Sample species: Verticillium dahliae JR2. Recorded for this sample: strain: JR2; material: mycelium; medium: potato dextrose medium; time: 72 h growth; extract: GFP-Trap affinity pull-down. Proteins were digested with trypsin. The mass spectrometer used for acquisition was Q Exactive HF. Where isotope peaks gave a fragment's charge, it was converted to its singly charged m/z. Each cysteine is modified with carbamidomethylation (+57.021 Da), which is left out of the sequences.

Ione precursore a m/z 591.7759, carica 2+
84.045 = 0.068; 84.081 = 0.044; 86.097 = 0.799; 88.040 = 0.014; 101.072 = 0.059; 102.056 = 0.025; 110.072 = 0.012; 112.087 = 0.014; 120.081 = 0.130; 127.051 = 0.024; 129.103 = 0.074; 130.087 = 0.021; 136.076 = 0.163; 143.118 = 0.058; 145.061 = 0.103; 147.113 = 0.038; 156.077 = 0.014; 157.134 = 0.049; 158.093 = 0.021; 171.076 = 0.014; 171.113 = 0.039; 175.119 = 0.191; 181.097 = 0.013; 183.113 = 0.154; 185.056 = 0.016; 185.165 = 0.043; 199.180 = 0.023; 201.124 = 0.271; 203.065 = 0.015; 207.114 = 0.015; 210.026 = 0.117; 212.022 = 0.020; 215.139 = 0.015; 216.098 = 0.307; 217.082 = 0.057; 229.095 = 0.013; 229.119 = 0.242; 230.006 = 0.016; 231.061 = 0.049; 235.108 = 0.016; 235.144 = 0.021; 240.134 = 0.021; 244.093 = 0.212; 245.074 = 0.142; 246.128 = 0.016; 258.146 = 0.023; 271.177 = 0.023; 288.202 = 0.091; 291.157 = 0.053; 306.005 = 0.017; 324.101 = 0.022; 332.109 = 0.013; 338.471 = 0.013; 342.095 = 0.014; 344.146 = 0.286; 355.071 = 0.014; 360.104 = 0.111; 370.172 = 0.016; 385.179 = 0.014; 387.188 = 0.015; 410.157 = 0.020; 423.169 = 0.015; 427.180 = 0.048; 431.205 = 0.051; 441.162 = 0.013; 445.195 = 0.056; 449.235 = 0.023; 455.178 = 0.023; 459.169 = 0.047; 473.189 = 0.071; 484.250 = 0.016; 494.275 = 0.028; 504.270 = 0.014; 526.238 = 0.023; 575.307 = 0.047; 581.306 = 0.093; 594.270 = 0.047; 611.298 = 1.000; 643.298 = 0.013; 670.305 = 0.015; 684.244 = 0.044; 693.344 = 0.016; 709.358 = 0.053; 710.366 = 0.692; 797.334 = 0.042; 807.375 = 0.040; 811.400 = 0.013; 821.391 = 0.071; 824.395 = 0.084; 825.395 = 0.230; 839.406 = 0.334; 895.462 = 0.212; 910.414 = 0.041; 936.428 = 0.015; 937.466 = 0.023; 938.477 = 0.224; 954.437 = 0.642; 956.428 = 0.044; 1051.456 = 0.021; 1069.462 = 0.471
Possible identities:
1. LDDEVYCIR (very strong)
Chemical formula: C50H79N13O18S
Mass error: -1.2 ppm
Matched intensity: 62%
Bond coverage: 7 of 8
Taxon: Verticillium dahliae
Neutral mass: 1181.537 Da
Annotated peaks:
84.045,E-H2O immonium
86.097,L/I immonium
88.040,D immonium
102.056,E immonium
112.087,R-NH3 immonium
136.076,Y immonium
158.093,y1-NH3
175.119,y1
201.124,a2
203.065,DD-CO internal
229.119,b2
231.061,DD internal
271.177,y2-NH3
288.202,y2
324.101,YC internal
342.095,DDE-H2O internal
344.146,b3
360.104,DDE internal
423.169,VYC internal
431.205,y3-NH3
445.195,a4
455.178,b4-H2O
459.169,DDEV internal
473.189,b4
594.270,y4-NH3
611.298,y4
693.344,y5-NH3
710.366,y5
839.406,y6
936.428,y7-H2O
954.437,y7
1051.456,y8-H2O
1069.462,y8